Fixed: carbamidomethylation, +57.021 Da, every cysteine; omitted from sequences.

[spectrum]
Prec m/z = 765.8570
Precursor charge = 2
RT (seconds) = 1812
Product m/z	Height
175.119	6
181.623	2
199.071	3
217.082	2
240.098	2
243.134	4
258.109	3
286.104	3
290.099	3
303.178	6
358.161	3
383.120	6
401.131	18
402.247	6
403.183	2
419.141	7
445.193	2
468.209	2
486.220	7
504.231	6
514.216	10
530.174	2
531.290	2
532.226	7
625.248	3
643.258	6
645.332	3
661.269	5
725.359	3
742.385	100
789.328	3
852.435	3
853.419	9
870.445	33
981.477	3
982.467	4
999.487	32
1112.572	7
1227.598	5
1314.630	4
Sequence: ESSDLEQPNEVQR (99%)
Mass error: +2.4 ppm
Annotated peaks:
175.119: y(1)
199.071: b(2)-H2O
217.082: b(2)
240.098: int(EQ-H2O)
243.134: int(LE)
258.109: int(EQ)
286.104: b(3)-H2O
290.099: int(SSD)
303.178: y(2)
358.161: int(DLE)
401.131: b(4)-H2O
402.247: y(3)
403.183: int(SSDL)
419.141: b(4)
445.193: int(SDLE)
486.220: int(DLEQ)
504.231: a(5)
514.216: b(5)-H2O
531.290: y(4)
532.226: b(5)
643.258: b(6)-H2O
645.332: y(5)
661.269: b(6)
725.359: y(6)-NH3
742.385: y(6)
789.328: b(7)
852.435: y(7)-H2O
853.419: y(7)-NH3
870.445: y(7)
981.477: y(8)-H2O
982.467: y(8)-NH3
999.487: y(8)
1112.572: y(9)
1227.598: y(10)
1314.630: y(11)

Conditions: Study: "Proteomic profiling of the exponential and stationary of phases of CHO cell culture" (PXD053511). Origin (species): Cricetulus griseus. Conditions of this sample: strain: CHO-K1GS (non-antibody producing); material: cell pellet; medium: CD FortiCHO with 4 mM L-glutamine; treatment: cycloheximide before harvest; dose: 100 µg/ml for 5 min; time: 96 h (exponential phase). The proteins underwent trypsin digestion. Spectra were recorded on Orbitrap Eclipse using HCD fragmentation.